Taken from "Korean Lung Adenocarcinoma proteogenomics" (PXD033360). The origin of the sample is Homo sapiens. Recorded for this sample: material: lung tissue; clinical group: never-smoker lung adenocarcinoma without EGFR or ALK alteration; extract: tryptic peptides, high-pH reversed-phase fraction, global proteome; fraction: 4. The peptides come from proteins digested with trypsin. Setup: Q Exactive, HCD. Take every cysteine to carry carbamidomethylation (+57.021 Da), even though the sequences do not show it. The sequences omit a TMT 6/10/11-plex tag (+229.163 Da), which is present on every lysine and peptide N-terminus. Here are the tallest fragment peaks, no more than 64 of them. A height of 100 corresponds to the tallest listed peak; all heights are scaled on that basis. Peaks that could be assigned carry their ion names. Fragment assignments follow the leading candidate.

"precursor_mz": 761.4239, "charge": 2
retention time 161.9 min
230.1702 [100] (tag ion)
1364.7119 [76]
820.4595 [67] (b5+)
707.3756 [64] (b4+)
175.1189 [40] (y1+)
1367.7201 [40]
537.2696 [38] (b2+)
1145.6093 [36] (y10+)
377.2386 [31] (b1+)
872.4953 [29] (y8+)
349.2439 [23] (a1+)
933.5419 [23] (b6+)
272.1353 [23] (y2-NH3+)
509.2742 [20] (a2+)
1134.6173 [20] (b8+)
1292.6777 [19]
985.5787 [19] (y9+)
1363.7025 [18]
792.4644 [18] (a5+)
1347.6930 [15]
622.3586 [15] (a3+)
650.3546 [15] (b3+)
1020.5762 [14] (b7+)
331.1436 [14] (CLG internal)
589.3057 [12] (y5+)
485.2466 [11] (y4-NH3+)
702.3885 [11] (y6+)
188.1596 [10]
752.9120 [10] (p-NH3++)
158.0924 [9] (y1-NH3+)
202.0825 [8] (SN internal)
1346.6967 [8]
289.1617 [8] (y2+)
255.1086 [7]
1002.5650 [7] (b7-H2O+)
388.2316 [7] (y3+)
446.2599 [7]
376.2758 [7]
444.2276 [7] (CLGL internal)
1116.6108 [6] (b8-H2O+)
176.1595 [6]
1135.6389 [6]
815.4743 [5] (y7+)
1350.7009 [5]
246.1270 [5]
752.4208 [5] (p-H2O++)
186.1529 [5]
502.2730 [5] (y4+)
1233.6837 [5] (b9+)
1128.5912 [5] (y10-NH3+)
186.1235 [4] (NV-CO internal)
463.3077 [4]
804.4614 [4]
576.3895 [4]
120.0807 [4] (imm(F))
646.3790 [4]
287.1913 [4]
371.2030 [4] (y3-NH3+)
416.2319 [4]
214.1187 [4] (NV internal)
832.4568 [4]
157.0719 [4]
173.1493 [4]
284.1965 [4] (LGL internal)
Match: FCLGLLSNVNR, 99%
Precursor mass error: -0.2 ppm | Cleavages seen: 10 of 10 | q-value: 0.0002 | Neutral mass: 1520.833 Da | Residues whose order the peaks leave open: none